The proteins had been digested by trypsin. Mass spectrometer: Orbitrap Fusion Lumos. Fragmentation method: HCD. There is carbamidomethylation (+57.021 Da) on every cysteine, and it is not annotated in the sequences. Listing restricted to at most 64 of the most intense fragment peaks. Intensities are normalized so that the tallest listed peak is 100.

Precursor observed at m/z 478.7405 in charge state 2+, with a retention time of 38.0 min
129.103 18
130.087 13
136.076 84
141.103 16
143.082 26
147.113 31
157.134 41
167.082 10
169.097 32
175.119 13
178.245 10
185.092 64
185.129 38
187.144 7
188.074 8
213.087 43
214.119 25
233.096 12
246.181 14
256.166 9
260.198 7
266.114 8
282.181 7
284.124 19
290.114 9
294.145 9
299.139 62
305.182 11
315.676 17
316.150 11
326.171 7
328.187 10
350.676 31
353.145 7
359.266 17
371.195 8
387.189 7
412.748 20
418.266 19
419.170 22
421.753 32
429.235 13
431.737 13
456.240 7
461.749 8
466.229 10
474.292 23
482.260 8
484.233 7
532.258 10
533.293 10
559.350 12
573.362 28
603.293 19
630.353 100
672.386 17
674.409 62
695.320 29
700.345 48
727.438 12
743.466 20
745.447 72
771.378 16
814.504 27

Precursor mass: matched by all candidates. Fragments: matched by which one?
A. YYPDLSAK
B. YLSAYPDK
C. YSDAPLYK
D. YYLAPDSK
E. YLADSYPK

Answer: A
A count of matched b and y ions gives 6 for A, 1 for B, 1 for C, 3 for D and 1 for E.

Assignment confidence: 99%
Fragment matches: 630.353 is y6; 136.076 is Imm-Y; 299.139 is a2; 147.113 is y1; 418.266 is y4; 129.103 is y1-H2O; 315.676 is y6^2; 130.087 is y1-NH3; 305.182 is y3; 316.150 is internal DLS; 533.293 is y5; 387.189 is internal DLSA; 326.171 is internal PDL
Probably co-isolated: DPATVDLVK, 2+, precursor 479.27. Ions: 213.087 is b2; 246.181 is y2; 284.124 is b3; 359.266 is y3; 474.292 is y4; 573.362 is y5; 674.409 is y6; 745.447 is y7